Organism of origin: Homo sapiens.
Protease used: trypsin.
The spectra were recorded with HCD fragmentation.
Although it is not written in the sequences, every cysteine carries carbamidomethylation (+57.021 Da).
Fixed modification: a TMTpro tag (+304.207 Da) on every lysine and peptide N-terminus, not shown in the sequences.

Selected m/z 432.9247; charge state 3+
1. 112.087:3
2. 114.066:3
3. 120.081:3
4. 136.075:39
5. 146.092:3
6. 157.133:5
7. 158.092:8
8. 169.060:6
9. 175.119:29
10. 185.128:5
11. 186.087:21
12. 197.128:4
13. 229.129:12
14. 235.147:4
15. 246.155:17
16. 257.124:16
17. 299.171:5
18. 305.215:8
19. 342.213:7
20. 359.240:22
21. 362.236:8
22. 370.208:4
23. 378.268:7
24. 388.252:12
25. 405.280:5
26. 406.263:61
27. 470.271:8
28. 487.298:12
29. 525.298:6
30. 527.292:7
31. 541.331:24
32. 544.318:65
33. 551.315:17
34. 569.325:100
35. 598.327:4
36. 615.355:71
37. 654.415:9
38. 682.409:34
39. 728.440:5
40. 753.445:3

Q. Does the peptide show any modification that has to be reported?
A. No, none.

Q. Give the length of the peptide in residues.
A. 9 amino acid residues.

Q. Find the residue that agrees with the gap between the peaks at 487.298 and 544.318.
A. That is a gap of 57.020, so it matches glycine (G) (residue mass 57.021).

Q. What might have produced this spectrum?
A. TYLAGQIAR 0.99

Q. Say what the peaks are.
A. 112.09 -> R-NH3 immonium | 136.08 -> Y immonium | 157.13 -> internal-LA-CO | 158.09 -> y1-NH3 | 175.12 -> y1 | 185.13 -> internal-LA | 186.09 -> internal-GQ | 229.13 -> y2-NH3 | 246.16 -> y2 | 257.12 -> internal-AGQ | 299.17 -> internal-GQI | 305.22 -> intact tag | 342.21 -> y3-NH3 | 359.24 -> y3 | 370.21 -> internal-LAGQ | 378.27 -> a1 | 406.26 -> b1 | 470.27 -> y4-NH3 | 487.30 -> y4 | 527.29 -> y5-NH3 | 541.33 -> a2 | 544.32 -> y5 | 551.32 -> b2-H2O | 569.33 -> b2 | 598.33 -> y6-NH3 | 615.36 -> y6 | 654.42 -> a3 | 682.41 -> b3 | 728.44 -> y7 | 753.45 -> b4

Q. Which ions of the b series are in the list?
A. b1, b2, b3 and b4.

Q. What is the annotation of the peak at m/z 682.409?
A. Ion b3 is the peak at m/z 682.409: the first 3 residues (TYL), charge 1+.

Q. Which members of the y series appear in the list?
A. y1, y2, y3, y4, y5, y6 and y7.